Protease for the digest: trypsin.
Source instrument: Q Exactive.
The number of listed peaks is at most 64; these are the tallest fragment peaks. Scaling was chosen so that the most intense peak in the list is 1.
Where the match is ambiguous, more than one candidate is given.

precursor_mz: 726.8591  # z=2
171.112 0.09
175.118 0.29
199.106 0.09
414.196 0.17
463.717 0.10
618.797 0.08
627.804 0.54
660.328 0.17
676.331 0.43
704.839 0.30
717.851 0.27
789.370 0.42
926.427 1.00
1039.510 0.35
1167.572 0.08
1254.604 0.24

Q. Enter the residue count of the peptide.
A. 12 residues long.

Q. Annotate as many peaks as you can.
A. y7 = 926.427, y10++ = 627.804, y11++ = 676.331, y6 = 789.370, y8 = 1039.510, y1 = 175.118, precursor-H2O++ = 717.851, y10 = 1254.604, b4 = 414.196, y5 = 660.328, y7++ = 463.717, a2 = 171.112, b2 = 199.106, y10-H2O++ = 618.797, y9 = 1167.572

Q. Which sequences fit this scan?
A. TPSQLHEEQVER - 99%

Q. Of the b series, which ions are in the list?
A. b2 and b4.

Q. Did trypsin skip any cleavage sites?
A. No missed sites.

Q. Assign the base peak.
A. For m/z 926.427, the assignment is y7: the last 7 residues (HEEQVER), charge 1+.